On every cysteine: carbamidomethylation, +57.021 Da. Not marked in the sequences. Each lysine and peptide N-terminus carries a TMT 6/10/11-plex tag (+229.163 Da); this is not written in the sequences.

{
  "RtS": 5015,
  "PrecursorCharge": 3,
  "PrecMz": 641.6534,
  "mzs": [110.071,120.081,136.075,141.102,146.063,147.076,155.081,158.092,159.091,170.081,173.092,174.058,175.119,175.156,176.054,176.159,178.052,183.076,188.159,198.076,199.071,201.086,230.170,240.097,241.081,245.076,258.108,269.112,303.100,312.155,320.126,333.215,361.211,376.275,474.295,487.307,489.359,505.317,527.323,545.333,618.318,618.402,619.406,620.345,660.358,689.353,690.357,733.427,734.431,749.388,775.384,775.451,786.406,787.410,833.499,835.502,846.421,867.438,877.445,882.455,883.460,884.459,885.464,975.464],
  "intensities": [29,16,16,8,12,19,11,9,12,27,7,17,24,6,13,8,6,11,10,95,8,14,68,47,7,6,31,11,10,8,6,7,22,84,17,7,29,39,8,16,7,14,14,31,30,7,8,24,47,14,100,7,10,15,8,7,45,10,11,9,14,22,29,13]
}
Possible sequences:
* MLADDAEAGAEDEK, firm
Modifications: only the fixed ones | Elemental formula: C74[13C]8H133N17[15N]2O31S | Calculated mass: 1921.9345 Da | Matched intensity: 46% | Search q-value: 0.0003 | Taxon: Homo sapiens | Precursor neutral mass: 1921.938 Da
Labelled peaks: b5 = 775.384, y1 = 376.275, whole tag = 230.170, EAG-H2O internal = 240.097, b6 = 846.421, y2 = 505.317, EAG internal = 258.108, y3 = 620.345, b4 = 660.358, b1 = 361.211, b2 = 474.295, b3 = 545.333, y4 = 749.388, b7 = 975.464, y6 = 877.445, b3-H2O = 527.323, y2-H2O = 487.307, a1 = 333.215

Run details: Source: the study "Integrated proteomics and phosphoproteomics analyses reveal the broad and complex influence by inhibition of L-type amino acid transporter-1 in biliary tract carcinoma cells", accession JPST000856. organism=Homo sapiens. Digestion enzyme: trypsin. Recorded on Q Exactive.